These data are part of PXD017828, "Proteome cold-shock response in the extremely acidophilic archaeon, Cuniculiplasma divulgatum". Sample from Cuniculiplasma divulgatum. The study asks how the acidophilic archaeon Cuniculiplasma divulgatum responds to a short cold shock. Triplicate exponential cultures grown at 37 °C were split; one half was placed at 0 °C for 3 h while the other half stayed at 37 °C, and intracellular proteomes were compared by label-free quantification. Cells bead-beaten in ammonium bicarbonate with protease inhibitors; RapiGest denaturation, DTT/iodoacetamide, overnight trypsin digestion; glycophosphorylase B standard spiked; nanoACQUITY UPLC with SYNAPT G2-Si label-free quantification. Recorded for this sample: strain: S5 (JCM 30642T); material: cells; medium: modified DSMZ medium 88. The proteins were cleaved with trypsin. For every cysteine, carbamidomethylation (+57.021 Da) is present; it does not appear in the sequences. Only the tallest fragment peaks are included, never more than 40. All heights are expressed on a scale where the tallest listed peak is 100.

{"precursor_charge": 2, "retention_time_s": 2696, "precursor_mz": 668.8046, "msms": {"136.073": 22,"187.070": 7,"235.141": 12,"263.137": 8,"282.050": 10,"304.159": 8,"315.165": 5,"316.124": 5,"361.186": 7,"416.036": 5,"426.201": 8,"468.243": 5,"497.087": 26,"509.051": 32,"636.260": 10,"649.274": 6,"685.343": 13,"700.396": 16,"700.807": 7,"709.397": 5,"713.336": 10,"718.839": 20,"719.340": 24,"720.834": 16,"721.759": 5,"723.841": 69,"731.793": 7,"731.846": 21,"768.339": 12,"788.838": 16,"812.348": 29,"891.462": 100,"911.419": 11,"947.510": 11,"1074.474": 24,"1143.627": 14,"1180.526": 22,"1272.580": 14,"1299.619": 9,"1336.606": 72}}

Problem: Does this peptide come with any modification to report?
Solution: No, nothing to report.

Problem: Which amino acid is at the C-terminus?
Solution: Residue: arginine (R).

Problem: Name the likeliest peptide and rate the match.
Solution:
  VYYVYSEEER: very strong

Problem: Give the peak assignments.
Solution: 136.073 (imm Y); 235.141 (a2); 263.137 (b2); 304.159 (y2); 426.201 (b3); 649.274 (y5); 812.348 (y6); 911.419 (y7); 1074.474 (y8); 1336.606 (prec)